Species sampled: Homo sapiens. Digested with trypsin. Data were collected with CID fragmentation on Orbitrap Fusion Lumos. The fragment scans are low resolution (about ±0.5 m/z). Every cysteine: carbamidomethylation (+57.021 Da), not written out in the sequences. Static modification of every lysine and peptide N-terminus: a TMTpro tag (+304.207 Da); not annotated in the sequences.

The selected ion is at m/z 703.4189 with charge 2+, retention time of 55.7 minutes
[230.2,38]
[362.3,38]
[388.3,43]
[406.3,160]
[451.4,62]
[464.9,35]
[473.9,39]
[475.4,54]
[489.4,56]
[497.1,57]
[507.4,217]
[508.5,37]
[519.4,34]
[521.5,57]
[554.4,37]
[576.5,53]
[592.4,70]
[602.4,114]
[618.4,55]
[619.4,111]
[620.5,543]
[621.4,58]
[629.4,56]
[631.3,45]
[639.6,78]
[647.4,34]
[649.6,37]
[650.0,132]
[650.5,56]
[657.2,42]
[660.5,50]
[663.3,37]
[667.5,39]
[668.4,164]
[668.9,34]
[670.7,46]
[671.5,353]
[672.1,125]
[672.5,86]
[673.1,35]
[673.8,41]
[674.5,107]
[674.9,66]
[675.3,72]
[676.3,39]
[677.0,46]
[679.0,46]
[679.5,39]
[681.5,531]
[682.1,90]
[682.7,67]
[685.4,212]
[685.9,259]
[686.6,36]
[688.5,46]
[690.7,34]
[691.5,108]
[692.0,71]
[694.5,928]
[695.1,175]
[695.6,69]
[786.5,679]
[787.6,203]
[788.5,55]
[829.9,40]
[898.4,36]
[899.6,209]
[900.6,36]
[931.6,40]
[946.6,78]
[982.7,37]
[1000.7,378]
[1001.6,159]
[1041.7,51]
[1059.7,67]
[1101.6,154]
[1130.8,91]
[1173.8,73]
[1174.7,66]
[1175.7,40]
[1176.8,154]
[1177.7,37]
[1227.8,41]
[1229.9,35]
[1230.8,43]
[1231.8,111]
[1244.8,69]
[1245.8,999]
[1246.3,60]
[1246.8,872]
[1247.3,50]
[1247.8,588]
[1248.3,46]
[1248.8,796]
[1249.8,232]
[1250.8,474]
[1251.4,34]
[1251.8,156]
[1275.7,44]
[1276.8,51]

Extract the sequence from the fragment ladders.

The precursor sits at m/z 703.4189 with charge 2+, so the neutral mass is 1404.823 Da.

y-ion ladder, read starting at the C-terminus, from H2O plus a proton (19.018):
y? 618.4: +599.4 = a gap that this step does not resolve
y? 786.5: +168.1 = a gap consistent with A + P
y? 899.6: +113.1 = L/I
y? 1000.7: +101.1 = T
MH+ exceeds the last y ion by 405.1, corresponding to T with the terminal +304.21

The b ladder begins at 1.007 (a proton) and is read from the N-terminus:
b1 406.3: +405.3 = T with the terminal +304.21
b2 507.4: +101.1 = T
b3 620.5: +113.1 = L/I
b? 946.6: +326.1 = a gap consistent with Y + Y
b? 1059.7: +113.1 = L/I
b? 1130.8: +71.1 = A
b? 1231.8: +101.0 = T
Whole peptide (MH+, less water) minus the last b ion: 156.0 = R

The complement of y 618.4 lies 158.2 from b 946.6: a gap consistent with A + S, or G + T

What the steps support is TTL[gap 168.1][gap 158.2]LATR; they leave the rest open. Leu and Ile weigh the same, so both are written L.

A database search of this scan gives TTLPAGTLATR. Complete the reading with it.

Gap 168.1 -> PA (168.090)
Gap 158.2 -> GT (158.069)
Peptide mass: 1404.826 Da (calculated).

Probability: 99%
Fragment annotation: 406.3 -> b1+ | 489.4 -> b2-H2O+ | 507.4 -> b2+ | 508.5 -> b2+ isotope | 592.4 -> a3+ | 602.4 -> b3-H2O+ | 618.4 -> y6+ | 620.5 -> b3+ | 621.4 -> b3+ isotope | 694.5 -> precursor-H2O++ | 786.5 -> y8+ | 787.6 -> y8+ isotope | 899.6 -> y9+ | 900.6 -> y9+ isotope | 946.6 -> b7+ | 982.7 -> y10-H2O+ | 1000.7 -> y10+ | 1001.6 -> y10+ isotope | 1041.7 -> b8-H2O+ | 1059.7 -> b8+ | 1130.8 -> b9+ | 1231.8 -> b10+